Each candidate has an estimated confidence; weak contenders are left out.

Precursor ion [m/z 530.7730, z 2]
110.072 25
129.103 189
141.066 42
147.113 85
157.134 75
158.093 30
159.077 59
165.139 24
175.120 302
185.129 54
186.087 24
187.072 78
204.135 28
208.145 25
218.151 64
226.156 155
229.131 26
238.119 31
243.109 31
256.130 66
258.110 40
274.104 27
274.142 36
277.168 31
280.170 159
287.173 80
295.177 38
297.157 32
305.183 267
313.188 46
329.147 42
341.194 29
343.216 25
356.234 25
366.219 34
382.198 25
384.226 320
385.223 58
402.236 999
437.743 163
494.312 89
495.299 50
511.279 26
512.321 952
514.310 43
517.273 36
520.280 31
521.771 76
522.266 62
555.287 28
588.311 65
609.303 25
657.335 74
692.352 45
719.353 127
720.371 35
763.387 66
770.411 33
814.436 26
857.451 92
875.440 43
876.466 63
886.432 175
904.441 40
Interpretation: ANGVMAAEAAR
P(correct): 0.90
Mods: none | Chemical formula: C42H73N15O15S | Explained intensity: 11% | Bonds covered: 6 of 10 | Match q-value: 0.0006 | Protein's organism: Nitratidesulfovibrio vulgaris | Observed mass: 1059.531 Da
Peaks accounted for: 158.093 = a2, 175.120 = y1, 186.087 = b2, 229.131 = y2-NH3, 243.109 = b3, 517.273 = y5, 588.311 = y6, 719.353 = y7, 875.440 = y9

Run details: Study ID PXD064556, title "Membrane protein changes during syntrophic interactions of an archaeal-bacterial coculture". The study covers Nitratidesulfovibrio vulgaris str. Hildenborough and Methanococcus maripaludis S2. Recorded for this sample: material: whole cells; medium: CCMA medium, anaerobic, 37 °C; time: stationary phase. Peptides were produced with trypsin as the protease. Which instrument and fragmentation? Orbitrap Exploris 480 and HCD.